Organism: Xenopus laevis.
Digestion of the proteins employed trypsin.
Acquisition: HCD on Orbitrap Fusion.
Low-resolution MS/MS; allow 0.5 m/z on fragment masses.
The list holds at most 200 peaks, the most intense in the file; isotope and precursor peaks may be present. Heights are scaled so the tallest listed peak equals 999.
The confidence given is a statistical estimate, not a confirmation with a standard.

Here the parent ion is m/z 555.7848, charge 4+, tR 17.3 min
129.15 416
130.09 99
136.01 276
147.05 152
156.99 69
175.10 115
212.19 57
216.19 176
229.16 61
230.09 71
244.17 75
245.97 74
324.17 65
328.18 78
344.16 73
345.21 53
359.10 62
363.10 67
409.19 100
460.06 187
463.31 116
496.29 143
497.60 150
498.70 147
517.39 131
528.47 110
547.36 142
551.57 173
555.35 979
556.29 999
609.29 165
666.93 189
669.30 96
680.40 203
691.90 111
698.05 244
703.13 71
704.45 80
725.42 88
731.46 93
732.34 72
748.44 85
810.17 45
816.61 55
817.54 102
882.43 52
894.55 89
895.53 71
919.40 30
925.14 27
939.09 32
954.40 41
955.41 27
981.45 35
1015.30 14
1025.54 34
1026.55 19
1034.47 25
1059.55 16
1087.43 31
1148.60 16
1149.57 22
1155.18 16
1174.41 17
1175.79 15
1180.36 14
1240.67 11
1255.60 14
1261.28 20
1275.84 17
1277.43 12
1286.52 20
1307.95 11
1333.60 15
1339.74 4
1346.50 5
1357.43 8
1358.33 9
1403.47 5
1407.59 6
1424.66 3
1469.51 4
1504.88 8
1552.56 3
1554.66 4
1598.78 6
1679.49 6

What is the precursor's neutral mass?
(m/z − 1.00728) × 4 = 2219.110 Da.

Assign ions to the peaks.
y1 175.10; y3 359.10; y4 496.29; y5 609.29; y6 680.40; y7 817.54; y7^2+ 409.19; y8^2+ 460.06; y9^2+ 517.39; y10 1148.60; y12^2+ 666.93; y13^2+ 748.44; y16^2+ 925.14; y18^3+ 669.30; y19^3+ 698.05; b2 216.19; b7 725.42; b7^2+ 363.10; y2-17 229.16; a4 344.16; precursor-18^4+ 551.57; immonium Y 136.01

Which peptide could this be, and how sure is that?
KSGVTDHYALDDTHALHLAR
Conf.: 99%

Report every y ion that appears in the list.
y1, y3, y4, y5, y6, y7, y8, y9, y10, y12, y13, y16, y18 and y19.

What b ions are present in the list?
b2 and b7.

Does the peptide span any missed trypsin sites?
Yes, 1: after K1.